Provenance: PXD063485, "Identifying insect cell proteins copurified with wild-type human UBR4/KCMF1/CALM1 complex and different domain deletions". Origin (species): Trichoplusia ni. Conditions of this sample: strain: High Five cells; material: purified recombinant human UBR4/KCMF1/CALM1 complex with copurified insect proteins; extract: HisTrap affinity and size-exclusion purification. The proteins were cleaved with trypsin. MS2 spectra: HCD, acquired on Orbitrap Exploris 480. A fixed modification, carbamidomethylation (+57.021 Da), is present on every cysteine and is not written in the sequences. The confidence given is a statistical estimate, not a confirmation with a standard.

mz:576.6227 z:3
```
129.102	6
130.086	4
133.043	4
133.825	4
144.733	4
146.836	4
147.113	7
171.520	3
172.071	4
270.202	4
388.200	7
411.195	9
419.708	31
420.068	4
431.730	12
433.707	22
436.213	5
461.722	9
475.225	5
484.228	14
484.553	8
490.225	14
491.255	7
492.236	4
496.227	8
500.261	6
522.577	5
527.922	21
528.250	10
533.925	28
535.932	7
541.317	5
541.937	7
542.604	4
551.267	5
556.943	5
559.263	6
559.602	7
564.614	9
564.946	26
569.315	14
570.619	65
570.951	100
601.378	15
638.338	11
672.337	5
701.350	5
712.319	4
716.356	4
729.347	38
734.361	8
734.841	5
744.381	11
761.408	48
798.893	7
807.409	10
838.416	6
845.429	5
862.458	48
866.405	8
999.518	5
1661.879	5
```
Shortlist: {"NGGRALCHTCNARIK": 0.99}
Error: -0.3 ppm; Matched intensity: 63%; Protein's organism: Trichoplusia ni; Neutral mass: 1726.846 Da; Residues whose order the peaks leave open: G3-R4, A5-L6, N11-R13
What each peak is: y1 = 147.113, y5 = 601.378, y6 = 761.408, y7 = 862.458, y7^2 = 431.730, y8 = 999.518, y8^2 = 500.261, y11^2 = 672.337, y14^2 = 807.409, b2 = 172.071, b6 = 569.315, b7 = 729.347, b8 = 866.405, b8^2 = 433.707, b9^2 = 484.228, b13^2 = 734.841, y1-H2O = 129.102, y1-NH3 = 130.086, y6-NH3 = 744.381, y7-NH3 = 845.429, y8-H2O^2 = 491.255, y14-NH3^2 = 798.893, b7-NH3 = 712.319, b9-H2O^2 = 475.225, a6 = 541.317, a7 = 701.350, p-H2O^3 = 570.619, p-NH3^3 = 570.951, imm(C(cam)) = 133.043